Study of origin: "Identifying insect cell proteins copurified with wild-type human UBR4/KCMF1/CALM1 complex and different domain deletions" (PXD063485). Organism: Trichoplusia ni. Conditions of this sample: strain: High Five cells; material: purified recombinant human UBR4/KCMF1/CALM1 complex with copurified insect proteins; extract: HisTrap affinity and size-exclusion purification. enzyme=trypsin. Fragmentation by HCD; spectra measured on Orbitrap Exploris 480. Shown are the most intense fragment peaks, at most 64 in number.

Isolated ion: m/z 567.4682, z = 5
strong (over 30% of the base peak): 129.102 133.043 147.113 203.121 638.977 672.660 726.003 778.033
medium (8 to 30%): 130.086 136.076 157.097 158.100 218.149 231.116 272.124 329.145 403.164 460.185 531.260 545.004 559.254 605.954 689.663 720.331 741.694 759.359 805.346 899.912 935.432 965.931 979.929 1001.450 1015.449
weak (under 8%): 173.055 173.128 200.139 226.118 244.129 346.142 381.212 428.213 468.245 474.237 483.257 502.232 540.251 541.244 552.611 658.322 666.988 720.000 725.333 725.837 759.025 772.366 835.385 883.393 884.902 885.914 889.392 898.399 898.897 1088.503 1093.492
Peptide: MVDGVGVC[Carbamidomethyl]TVC[Carbamidomethyl]ARVC[Carbamidomethyl]HRGHDVSYAK
Estimated confidence: secure, 99%
Alternatives: none close
Molecular formula: C116H189N39O36S4 | Calculated monoisotopic mass: 2832.3040 Da | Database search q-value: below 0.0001 | Precursor neutral mass: 2832.305 Da | Order not fixed by the main ion series: M1-V2, A12-V21
Assignments:
147.11: y1+
218.15: y2+
381.21: y3+
468.25: y4+
552.61: y14+++
605.95: y15+++
638.98: y16+++
672.66: y17+++
1088.50: y18++
726.00: y18+++
759.03: y19+++
778.03: y20+++
231.12: b2+
346.14: b3+
403.16: b4+
502.23: b5+
559.25: b6+
658.32: b7+
129.10: y1-H2O+
130.09: y1-NH3+
200.14: y2-H2O+
899.91: y15-NH3++
541.24: b6-H2O+
203.12: a2+
474.24: a5+
531.26: a6+
157.10: internal GV
173.06: internal DG
272.12: internal VDG
329.15: internal DGVG
133.04: immonium C(cam)
136.08: immonium Y
759.36: y19+++ isotope